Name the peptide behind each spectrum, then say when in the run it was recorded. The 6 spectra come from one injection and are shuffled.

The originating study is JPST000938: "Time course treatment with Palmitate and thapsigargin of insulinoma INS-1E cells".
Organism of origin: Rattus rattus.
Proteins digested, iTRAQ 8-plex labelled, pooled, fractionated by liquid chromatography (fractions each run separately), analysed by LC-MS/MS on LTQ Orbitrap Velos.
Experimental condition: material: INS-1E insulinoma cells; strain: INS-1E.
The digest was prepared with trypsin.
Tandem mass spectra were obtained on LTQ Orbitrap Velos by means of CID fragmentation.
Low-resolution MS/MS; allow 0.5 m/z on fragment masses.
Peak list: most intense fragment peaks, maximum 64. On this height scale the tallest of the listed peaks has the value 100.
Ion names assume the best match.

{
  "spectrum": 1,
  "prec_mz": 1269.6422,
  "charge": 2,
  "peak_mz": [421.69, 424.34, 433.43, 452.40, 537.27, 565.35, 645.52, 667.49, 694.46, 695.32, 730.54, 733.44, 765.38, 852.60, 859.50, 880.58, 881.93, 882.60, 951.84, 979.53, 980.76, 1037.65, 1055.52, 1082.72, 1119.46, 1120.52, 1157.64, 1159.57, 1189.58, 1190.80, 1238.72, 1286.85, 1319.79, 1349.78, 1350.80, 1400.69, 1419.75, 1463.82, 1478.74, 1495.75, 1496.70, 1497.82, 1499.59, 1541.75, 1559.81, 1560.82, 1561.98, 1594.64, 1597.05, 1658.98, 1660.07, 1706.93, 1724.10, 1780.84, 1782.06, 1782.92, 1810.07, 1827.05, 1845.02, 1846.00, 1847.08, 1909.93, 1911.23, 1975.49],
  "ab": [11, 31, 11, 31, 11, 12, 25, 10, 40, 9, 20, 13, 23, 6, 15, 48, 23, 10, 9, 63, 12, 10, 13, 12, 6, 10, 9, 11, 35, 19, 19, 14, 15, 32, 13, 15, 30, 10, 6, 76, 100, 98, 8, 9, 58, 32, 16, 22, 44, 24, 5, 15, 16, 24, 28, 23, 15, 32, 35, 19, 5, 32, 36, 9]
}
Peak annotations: 730.54 -> y6 | 859.50 -> y7 | 1119.46 -> y9 | 1349.78 -> y11 | 1559.81 -> y13 | 1658.98 -> y14 | 1845.02 -> y16 | 452.40 -> b1 | 565.35 -> b2 | 694.46 -> b3 | 880.58 -> b5 | 979.53 -> b6 | 1189.58 -> b8 | 1419.75 -> b10 | 1541.75 -> y13-H2O | 733.44 -> b4-H2O | 424.34 -> a1 | 537.27 -> a2 | 852.60 -> a5 | 695.32 -> b3+i | 1350.80 -> y11+i | 1560.82 -> y13+i | 1660.07 -> y14+i | 1846.00 -> y16+i
Peptide: (itraq8)-FLEGEVPLETFLESFSSM(ox)R
Match confidence: very high
Alternative assignments: none
Retention time: 74.0 min

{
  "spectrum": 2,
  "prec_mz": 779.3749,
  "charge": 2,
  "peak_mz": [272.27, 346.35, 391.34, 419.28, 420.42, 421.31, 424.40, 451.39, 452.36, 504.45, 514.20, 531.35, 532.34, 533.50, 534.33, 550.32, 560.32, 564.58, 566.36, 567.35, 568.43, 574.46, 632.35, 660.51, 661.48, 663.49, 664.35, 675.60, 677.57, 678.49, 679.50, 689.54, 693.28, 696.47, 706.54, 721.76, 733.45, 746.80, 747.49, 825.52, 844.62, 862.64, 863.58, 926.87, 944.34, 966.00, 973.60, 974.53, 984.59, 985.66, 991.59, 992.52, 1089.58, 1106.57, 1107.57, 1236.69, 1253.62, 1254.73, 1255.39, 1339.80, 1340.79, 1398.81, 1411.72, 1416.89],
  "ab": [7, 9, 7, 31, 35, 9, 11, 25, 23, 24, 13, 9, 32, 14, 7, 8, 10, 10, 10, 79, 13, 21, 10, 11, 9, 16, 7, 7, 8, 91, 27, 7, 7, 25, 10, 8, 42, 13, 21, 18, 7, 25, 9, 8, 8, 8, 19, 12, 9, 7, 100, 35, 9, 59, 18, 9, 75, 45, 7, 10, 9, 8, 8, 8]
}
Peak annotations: 531.35 -> y5 | 632.35 -> y6 | 733.45 -> y7 | 862.64 -> y8 | 991.59 -> y9 | 1106.57 -> y10 | 452.36 -> b1 | 567.35 -> b2 | 696.47 -> b3 | 825.52 -> b4 | 844.62 -> y8-H2O | 1089.58 -> y10-NH3 | 678.49 -> b3-H2O | 424.40 -> a1 | 568.43 -> b2+i | 679.50 -> b3-H2O+i | 863.58 -> y8+i | 992.52 -> y9+i | 1107.57 -> y10+i
Peptide: (itraq8)-FDEETTNGQGR
Match confidence: very high
Alternative assignments: none
Retention time: 17.9 min

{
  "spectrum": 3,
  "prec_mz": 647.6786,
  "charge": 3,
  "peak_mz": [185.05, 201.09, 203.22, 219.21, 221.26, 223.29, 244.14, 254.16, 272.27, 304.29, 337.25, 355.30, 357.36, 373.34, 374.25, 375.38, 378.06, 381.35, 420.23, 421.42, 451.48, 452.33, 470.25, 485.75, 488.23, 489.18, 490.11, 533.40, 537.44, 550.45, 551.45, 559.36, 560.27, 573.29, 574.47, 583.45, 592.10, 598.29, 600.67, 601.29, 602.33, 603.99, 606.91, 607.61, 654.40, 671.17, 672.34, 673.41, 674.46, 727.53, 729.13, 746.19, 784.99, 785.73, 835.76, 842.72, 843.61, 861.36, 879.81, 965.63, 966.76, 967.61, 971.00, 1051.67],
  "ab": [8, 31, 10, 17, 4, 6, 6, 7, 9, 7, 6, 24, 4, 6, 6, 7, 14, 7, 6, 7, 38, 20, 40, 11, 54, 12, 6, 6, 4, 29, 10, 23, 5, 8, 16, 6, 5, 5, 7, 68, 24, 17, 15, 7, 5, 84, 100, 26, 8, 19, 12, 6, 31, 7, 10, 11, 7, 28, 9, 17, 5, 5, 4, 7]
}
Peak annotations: 451.48 -> y1 | 304.29 -> y2²⁺ | 378.06 -> y3²⁺ | 550.45 -> y6²⁺ | 606.91 -> y7²⁺ | 671.17 -> y9²⁺ | 727.53 -> y10²⁺ | 784.99 -> y11²⁺ | 835.76 -> y12²⁺ | 185.05 -> b2 | 272.27 -> b3 | 373.34 -> b4 | 488.23 -> b5 | 601.29 -> b6 | 672.34 -> b7 | 729.13 -> b8 | 254.16 -> b3-H2O | 355.30 -> b4-H2O | 470.25 -> b5-H2O | 654.40 -> b7-H2O | 244.14 -> a3 | 489.18 -> b5+i | 602.33 -> b6+i | 673.41 -> b7+i
Peptide: (ac)-AASTDIAGLEESFRK(itraq8)
Match confidence: very high
Alternative assignments: none
Retention time: 53.0 min

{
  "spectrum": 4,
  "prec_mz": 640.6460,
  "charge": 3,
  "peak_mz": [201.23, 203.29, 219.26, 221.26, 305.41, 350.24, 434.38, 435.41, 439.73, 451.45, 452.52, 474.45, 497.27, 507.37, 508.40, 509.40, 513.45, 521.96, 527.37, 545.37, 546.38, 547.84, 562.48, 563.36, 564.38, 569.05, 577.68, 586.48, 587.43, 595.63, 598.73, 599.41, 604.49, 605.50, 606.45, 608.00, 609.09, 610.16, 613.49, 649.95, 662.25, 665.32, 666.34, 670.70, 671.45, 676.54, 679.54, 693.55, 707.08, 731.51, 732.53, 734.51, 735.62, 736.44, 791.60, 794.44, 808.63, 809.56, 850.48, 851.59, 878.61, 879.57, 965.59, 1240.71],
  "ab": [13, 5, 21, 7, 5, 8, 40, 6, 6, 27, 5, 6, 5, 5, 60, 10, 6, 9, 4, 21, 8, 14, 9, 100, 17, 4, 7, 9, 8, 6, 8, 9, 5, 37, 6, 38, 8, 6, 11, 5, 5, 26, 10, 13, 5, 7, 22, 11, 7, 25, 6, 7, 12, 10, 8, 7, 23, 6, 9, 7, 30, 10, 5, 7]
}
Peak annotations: 451.45 -> y1 | 508.40 -> y2 | 693.55 -> y4 | 808.63 -> y5 | 521.96 -> y7²⁺ | 595.63 -> y8²⁺ | 679.54 -> y10²⁺ | 434.38 -> b1 | 563.36 -> b2 | 731.51 -> b4 | 878.61 -> b5 | 965.59 -> b6 | 649.95 -> b9²⁺ | 707.08 -> b10²⁺ | 735.62 -> b11²⁺ | 604.49 -> y3-H2O | 676.54 -> y4-NH3 | 791.60 -> y5-NH3 | 586.48 -> y8-H2O²⁺ | 545.37 -> b2-H2O | 474.45 -> b6-H2O²⁺ | 547.84 -> b7-H2O²⁺ | 605.50 -> b8-H2O²⁺ or y3-NH3 | 435.41 -> b1+i | 452.52 -> y1+i | 509.40 -> y2+i | 546.38 -> b2-H2O+i | 564.38 -> b2+i | 732.53 -> b4+i | 809.56 -> y5+i | 879.57 -> b5+i
Peptide: (itraq8)-EEPAM(ox)SM(ox)DANGK(itraq8)
Match confidence: very high
Alternative assignments: none
Retention time: 11.8 min

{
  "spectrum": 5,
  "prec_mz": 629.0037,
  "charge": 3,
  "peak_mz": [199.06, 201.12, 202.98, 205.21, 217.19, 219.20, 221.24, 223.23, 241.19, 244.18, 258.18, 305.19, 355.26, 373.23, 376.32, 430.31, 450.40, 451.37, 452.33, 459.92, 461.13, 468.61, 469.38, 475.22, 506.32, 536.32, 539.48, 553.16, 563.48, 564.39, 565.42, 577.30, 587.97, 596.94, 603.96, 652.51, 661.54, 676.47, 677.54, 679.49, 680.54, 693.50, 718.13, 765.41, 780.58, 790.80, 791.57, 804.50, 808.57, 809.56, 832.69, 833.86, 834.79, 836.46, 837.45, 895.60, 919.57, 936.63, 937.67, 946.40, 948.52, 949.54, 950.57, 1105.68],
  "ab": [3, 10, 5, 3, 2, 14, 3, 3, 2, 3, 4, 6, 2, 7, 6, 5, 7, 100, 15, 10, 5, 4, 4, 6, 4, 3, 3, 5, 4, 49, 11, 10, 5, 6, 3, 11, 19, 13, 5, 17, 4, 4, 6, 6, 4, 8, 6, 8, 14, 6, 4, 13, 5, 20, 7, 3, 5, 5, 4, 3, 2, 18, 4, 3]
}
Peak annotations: 451.37 -> y1 | 564.39 -> y2 | 693.50 -> y3 | 780.58 -> y4 | 895.60 -> y5 | 506.32 -> b2 | 577.30 -> b3 | 676.47 -> b4 | 804.50 -> b5 | 919.57 -> b6 | 1105.68 -> b8 | 661.54 -> b10²⁺ | 948.52 -> y6-H2O | 949.54 -> y6-NH3 | 652.51 -> b10-H2O²⁺ | 452.33 -> y1+i | 565.42 -> y2+i | 677.54 -> b4+i | 950.57 -> y6-NH3+i
Peptide: (itraq8)-SNAVQDADSELK(itraq8)
Match confidence: high
Alternative assignments: (itraq8)-AC(cam)GGDAIQEDLK(itraq8) [very low]
More than one peptide fits the precursor and some of the fragments.
Retention time: 37.5 min

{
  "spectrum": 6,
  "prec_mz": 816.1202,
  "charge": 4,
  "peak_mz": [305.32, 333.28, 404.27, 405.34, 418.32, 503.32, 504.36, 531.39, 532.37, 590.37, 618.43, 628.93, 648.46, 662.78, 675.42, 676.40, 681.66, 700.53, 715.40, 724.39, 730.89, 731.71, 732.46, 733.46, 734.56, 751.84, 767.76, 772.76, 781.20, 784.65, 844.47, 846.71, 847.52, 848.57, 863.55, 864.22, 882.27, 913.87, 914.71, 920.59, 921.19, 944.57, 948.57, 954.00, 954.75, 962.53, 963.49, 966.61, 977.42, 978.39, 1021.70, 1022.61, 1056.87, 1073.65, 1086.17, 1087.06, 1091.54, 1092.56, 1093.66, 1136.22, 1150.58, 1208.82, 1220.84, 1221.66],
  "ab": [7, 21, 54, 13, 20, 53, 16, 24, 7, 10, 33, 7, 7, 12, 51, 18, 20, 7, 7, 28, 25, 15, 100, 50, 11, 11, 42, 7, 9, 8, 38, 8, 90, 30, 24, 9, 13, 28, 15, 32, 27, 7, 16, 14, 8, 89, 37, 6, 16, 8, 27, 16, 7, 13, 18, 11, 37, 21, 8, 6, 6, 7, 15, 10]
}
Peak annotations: 333.28 -> y3 | 404.27 -> y4 | 503.32 -> y5 | 618.43 -> y6 | 675.42 -> y7 | 732.46 -> y8 | 847.52 -> y9 | 962.53 -> y10 | 1091.54 -> y11 | 418.32 -> b1 | 531.39 -> b2 | 730.89 -> b9²⁺ | 1021.70 -> b14²⁺ | 681.66 -> b14³⁺ | 1086.17 -> b15²⁺ | 1150.58 -> b16²⁺ | 767.76 -> b16³⁺ | 844.47 -> b18³⁺ | 882.27 -> b20³⁺ | 920.59 -> b21³⁺ | 977.42 -> b23³⁺ | 715.40 -> y8-NH3 | 944.57 -> y10-H2O | 405.34 -> y4+i | 504.36 -> y5+i | 532.37 -> b2+i | 676.40 -> y7+i | 733.46 -> y8+i | 848.57 -> y9+i | 963.49 -> y10+i | 1092.56 -> y11+i
Peptide: (itraq8)-LLPYSC(cam)REHYSDSEEEDDGGDVASAR
Match confidence: very high
Alternative assignments: none
Retention time: 39.0 min